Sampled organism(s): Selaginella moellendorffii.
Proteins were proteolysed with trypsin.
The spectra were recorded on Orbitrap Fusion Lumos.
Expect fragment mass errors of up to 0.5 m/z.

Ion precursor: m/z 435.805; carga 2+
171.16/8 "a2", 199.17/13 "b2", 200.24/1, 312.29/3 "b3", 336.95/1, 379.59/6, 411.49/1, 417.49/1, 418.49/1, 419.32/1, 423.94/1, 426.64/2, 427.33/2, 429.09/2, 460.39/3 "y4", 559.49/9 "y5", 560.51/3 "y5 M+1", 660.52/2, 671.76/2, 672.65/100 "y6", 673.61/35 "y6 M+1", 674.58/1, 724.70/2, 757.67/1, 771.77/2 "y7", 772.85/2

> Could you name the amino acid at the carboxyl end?
Lysine, written K.

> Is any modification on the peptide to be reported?
None.

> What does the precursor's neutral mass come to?
The value is 869.595 Da, the product of (m/z − 1.00728) and 2.

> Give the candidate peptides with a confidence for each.
VVLVSLIK
ID confidence: 99%

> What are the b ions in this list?
b2 and b3.